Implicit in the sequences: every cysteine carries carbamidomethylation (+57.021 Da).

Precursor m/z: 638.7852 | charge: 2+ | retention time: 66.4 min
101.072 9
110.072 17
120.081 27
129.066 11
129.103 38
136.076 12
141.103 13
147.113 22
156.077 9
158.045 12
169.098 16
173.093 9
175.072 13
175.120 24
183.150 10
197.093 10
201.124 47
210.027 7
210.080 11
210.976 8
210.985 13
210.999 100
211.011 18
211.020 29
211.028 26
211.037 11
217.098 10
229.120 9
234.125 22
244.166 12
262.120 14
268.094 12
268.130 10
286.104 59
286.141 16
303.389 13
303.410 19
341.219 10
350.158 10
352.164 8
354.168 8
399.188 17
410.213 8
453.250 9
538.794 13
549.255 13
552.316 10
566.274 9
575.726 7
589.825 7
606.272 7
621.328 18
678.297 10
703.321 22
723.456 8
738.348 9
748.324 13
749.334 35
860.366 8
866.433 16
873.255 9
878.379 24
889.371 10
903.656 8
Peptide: (fo)-EQLEAEAQGHH
Estimated probability: 90%
Modifications: formylation on the N-terminus | Molecular formula: C52H77N17O21 | Calculated mass: 1275.5480 Da | Backbone bonds with an ion: 8 of 10 | From protein: ATP synthase subunit d, mitochondrial (ATPsynD, Q24251) | Position in protein: 168-178 | Measured neutral mass: 1275.556 Da
Interpreted peaks:
immonium Q 101.072
immonium H 110.072
y1 156.077
b1 158.045
b2-H2O 268.094
b2 286.104
y3 350.158
b3 399.188
y5 549.255
y6 678.297
y7 749.334
y8-H2O 860.366
y8 878.379

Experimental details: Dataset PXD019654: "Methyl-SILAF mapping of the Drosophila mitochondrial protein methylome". Derived from Drosophila melanogaster. Protein cleavage by trypsin. For these spectra the fragmentation method was HCD.